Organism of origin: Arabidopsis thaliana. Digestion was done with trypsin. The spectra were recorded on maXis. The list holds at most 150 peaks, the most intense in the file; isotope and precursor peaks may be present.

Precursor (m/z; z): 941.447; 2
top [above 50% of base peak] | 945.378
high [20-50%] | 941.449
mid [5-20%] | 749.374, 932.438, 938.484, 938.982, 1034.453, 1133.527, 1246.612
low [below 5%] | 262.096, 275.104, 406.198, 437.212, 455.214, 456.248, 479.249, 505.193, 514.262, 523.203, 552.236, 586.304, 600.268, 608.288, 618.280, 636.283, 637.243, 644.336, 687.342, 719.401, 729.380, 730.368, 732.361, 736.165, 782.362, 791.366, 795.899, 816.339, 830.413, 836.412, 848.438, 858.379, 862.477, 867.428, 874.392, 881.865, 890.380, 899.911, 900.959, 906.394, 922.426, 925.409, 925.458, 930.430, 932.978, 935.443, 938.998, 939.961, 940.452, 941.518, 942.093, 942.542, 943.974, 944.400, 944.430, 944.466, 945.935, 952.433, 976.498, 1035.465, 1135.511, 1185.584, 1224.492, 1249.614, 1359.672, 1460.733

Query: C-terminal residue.
Lysine, symbol K.

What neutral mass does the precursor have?
1880.879 Da; that is (m/z − 1.00728) times 2.

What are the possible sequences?
EYETLLVQDYNEHTK
Est. probability: 99%

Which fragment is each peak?
| m/z | ion |
|---|---|
| 275.10 | b2-H2O |
| 505.19 | b4-H2O |
| 514.26 | y4 |
| 523.20 | b4 |
| 608.29 | a5 |
| 618.28 | b5-H2O |
| 636.28 | b5 |
| 749.37 | b6 |
| 791.37 | y6 |
| 848.44 | b7 |
| 906.39 | y7 |
| 932.44 | parent-H2O²⁺ |
| 941.45 | parent²⁺ |
| 976.50 | b8 |
| 1034.45 | y8 |
| 1035.47 | y8 isotope |
| 1133.53 | y9 |
| 1246.61 | y10 |
| 1359.67 | y11 |
| 1460.73 | y12 |